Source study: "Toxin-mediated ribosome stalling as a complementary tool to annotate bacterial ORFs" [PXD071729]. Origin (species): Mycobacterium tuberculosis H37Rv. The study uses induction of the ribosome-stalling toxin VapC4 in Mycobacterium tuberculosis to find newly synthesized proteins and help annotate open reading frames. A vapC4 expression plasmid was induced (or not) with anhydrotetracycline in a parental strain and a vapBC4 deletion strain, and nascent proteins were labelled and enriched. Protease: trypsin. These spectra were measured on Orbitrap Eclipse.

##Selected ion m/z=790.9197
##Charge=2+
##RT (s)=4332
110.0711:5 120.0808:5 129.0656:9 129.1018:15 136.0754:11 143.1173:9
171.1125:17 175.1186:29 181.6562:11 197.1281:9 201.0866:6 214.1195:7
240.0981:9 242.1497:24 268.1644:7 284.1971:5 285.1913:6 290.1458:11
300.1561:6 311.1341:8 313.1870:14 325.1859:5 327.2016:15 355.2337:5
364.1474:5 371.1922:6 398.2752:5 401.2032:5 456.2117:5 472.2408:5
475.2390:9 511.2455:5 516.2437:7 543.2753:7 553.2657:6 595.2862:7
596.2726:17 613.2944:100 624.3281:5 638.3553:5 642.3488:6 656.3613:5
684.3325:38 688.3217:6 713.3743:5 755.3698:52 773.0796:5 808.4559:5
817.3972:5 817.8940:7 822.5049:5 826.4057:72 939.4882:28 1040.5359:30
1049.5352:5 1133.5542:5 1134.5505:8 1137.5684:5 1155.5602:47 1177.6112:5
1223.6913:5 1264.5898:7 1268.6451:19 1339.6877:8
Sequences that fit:
- VAAALDTLAAAPPEDR (prob. 99%)
Formula: C68H113N19O24; Precursor error: +2.7 ppm; Explained intensity: 71%; Species: Mycobacterium tuberculosis; Neutral mass: 1579.825 Da; Stretches of unproven order: V1-A2, P13-E14
Ion assignments:
a2+ 143.1173
b2+ 171.1125
y1+ 175.1186
int. AAA 214.1195
b3+ 242.1497
a4+ 285.1913
y2+ 290.1458
int. ALD 300.1561
b4+ 313.1870
int. AAAL 327.2016
int. AALD 371.1922
int. ALDT 401.2032
y4+ 516.2437
y5-H2O+ 595.2862
y5-NH3+ 596.2726
y5+ 613.2944
b7-H2O+ 624.3281
b7+ 642.3488
y6+ 684.3325
y7+ 755.3698
b9-H2O+ 808.4559
y8+ 826.4057
y9+ 939.4882
y10+ 1040.5359
y11+ 1155.5602
y12+ 1268.6451
y13+ 1339.6877